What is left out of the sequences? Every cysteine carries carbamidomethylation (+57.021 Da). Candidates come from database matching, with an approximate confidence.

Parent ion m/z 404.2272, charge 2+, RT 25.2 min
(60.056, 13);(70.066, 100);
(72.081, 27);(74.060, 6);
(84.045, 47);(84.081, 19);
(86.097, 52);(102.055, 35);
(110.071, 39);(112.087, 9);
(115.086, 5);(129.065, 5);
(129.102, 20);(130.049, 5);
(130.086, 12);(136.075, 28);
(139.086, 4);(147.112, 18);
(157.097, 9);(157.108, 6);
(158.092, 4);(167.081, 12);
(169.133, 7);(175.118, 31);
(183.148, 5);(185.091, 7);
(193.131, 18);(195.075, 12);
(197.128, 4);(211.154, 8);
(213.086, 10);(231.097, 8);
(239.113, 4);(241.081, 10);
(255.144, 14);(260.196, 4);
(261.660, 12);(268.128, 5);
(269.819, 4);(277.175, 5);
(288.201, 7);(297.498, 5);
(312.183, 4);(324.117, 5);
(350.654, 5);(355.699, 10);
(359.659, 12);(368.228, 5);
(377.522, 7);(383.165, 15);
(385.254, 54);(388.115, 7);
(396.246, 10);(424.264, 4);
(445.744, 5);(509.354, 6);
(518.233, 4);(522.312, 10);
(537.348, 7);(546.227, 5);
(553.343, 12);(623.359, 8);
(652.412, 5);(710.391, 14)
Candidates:
  PSTHPIR (0.99)
Mods: none
Matched intensity: 47%
Protein match: 14-3-3 domain-containing protein (ywhaz, A0A671TNW1)
Protein positions: 162-168
Organism: Sparus aurata
Termini: one end was not made by the enzyme
Stretches of unproven order: none
Fragment matches:
imm P 70.066
imm T 74.060
imm L/I 86.097
imm H 110.071
imm R-NH3 112.087
a2 157.097
y1-H2O 157.108
y1-NH3 158.092
b2-H2O 167.081
y1 175.118
b2 185.091
internal-TH 239.113
y4^2+ 261.660
b3-H2O 268.128
y2 288.201
y5^2+ 312.183
y6^2+ 355.699
y3-NH3 368.228
y3 385.254
y4 522.312
y5 623.359
y6 710.391

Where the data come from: The sample analysed here came from Sparus aurata. Peptides were produced with trypsin as the protease. Mass spectrometer: Q Exactive.